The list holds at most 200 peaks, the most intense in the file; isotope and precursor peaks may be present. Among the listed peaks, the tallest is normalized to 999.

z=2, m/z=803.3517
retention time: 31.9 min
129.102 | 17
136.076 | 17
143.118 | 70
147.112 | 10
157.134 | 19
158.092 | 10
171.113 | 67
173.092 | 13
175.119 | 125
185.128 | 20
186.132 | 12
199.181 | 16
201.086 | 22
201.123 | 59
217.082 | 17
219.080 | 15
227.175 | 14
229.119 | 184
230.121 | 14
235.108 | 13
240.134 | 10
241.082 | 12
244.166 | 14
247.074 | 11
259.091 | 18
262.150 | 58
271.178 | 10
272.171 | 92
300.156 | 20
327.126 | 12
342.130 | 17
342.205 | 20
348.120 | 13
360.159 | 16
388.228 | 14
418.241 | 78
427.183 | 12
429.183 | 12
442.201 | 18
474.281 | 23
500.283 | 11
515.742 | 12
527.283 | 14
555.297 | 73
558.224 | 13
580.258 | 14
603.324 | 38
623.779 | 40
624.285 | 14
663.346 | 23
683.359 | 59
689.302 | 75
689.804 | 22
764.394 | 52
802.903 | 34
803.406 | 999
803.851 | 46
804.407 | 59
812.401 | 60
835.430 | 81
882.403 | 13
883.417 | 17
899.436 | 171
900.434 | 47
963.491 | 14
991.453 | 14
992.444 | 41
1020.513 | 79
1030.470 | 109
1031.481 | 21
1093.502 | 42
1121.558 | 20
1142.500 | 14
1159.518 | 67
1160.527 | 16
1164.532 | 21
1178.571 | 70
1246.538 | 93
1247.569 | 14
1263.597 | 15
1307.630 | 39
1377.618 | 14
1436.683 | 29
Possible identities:
#1 LDMSEMSEQHGVSR - 0.99
PTMs: none
Molecular formula: C63H104N20O25S2
Precursor mass error: -2.1 ppm
Explained intensity: 39%
Bond coverage: 11 of 13
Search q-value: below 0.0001
From protein: ClpA/B family protein (MXAN_4178, Q1D4S0)
Organism: Myxococcus xanthus
Precursor neutral mass: 1604.689 Da
Residues whose order the peaks leave open: L1-D2, G11-V12
Fragment annotation: 175.119 [y1], 262.150 [y2], 418.241 [y4], 555.297 [y5], 683.359 [y6], 812.401 [y7], 899.436 [y8], 1030.470 [y9], 515.742 [y9(2+)], 1159.518 [y10], 580.258 [y10(2+)], 1246.538 [y11], 623.779 [y11(2+)], 689.302 [y12(2+)], 229.119 [b2], 360.159 [b3], 158.092 [y1-NH3], 882.403 [y8-NH3], 1142.500 [y10-NH3], 429.183 [b4-H2O], 558.224 [b5-H2O], 201.123 [a2], 217.082 [int SE], 219.080 [int MS], 247.074 [int DM], 348.120 [int MSE], 230.121 [b2 isotope], 624.285 [y11(2+) isotope], 689.804 [y12(2+) isotope], 900.434 [y8 isotope], 1031.481 [y9 isotope], 1160.527 [y10 isotope]
Likely also present: AVEEGTGQATYEVPR/2 at m/z 803.89, with 171.113 [b2], 272.171 [y2], 300.156 [b3], 500.283 [y4], 663.346 [y5], 764.394 [y6], 835.430 [y7], 963.491 [y8], 1020.513 [y9], 1121.558 [y10], 1307.630 [y12]

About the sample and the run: The sample was obtained from Myxococcus xanthus DK 1622. The study asks how PilY1 and four minor pilins contribute to type IVa pilus extension in Myxococcus xanthus. Label-free proteomics was used on whole-cell extracts of cells grown on CTT agar and on pull-downs of tagged PilY1.3 or PilW3 against tagged GFP controls, to find interaction partners within the pilus machine. Sample details: strain: DK1622 derivative. Digestion protease: trypsin. Instrument of acquisition: Q Exactive.